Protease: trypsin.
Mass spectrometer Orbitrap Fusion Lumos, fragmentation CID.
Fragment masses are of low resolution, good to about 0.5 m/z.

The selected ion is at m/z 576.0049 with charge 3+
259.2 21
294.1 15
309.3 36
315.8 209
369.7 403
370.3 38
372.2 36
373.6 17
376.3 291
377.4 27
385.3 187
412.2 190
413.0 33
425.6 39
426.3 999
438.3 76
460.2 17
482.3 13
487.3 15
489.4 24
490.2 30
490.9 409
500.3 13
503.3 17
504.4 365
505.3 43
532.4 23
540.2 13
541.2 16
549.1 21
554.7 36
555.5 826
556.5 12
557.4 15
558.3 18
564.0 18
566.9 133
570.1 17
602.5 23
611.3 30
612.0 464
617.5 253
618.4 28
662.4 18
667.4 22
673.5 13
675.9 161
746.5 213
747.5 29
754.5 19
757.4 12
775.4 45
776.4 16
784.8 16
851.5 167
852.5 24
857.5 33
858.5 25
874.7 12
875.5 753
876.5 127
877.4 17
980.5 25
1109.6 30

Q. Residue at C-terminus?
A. It is lysine (K).

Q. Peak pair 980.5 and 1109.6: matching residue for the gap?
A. Here the gap is 129.1, a match for glutamate (E) with its residue mass of 129.0.

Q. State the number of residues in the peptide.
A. 8 residues in total.

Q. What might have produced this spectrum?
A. [TMT6plex]-K[TMT6plex]C[Trioxidation]LEELQK[TMT6plex] (90%)

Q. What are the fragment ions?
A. 309.3 y3++; 369.7 b2++; 376.3 y1; 377.4 y1 isotope; 426.3 b3++; 438.3 y5++; 490.9 b4++; 504.4 y2; 505.3 y2 isotope; 555.5 b5++; 612.0 b6++; 617.5 y3; 618.4 y3 isotope; 675.9 b7++; 746.5 y4; 747.5 y4 isotope; 851.5 b3; 852.5 b3 isotope; 857.5 y5-H2O; 875.5 y5; 876.5 y5 isotope; 980.5 b4; 1109.6 b5

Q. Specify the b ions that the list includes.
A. b2, b3, b4, b5, b6 and b7.

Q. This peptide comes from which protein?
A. Proteasome subunit beta type-2 (PSMB2, P49721), residues 162 to 169.